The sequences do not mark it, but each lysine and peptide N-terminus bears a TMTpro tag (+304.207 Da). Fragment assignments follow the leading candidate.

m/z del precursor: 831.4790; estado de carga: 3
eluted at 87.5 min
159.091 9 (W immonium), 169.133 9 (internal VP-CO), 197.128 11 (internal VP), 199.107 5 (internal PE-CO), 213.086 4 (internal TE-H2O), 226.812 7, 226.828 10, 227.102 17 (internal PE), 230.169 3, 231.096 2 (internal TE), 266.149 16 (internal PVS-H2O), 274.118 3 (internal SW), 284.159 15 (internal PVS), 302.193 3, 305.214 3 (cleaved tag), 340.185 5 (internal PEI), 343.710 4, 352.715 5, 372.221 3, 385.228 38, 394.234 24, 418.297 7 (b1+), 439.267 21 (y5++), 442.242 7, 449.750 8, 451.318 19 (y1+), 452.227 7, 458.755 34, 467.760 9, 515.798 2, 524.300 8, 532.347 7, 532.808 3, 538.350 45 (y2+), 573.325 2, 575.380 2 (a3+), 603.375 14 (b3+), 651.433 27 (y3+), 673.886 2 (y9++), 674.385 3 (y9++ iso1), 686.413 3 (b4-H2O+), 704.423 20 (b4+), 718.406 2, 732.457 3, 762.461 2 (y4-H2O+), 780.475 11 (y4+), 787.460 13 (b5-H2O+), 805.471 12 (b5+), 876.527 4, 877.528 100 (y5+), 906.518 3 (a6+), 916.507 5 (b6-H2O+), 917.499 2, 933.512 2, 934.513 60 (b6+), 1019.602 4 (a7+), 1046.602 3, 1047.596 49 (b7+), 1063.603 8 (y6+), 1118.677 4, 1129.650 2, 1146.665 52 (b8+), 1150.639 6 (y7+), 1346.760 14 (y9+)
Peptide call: LNATTELVPVSWPEISK (confidence 0.99)
Molecular formula: C102[13C]14H188N22[15N]4O33; Monoisotopic mass: 2491.4183 Da; Precursor mass error: -1.3 ppm; Backbone bonds with an ion: 14 of 16; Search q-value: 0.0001; Protein match: Glycine dehydrogenase (decarboxylating) (gcvP, Q6MPZ6); Organism: Bdellovibrio bacteriovorus; Observed mass: 2491.415 Da; Order not shown by the fragments: N2-A3, P9-V10

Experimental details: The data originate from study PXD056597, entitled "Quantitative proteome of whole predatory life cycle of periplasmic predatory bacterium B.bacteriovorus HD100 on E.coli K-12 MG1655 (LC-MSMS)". Sample origin: Bdellovibrio bacteriovorus HD100. Conditions of this sample: strain: HD100 and K-12 MG1655; material: cell pellet; genotype: wild type; medium: Ca/HEPES buffer. The digest was prepared with trypsin. Tandem mass spectra were obtained on Orbitrap Fusion Lumos.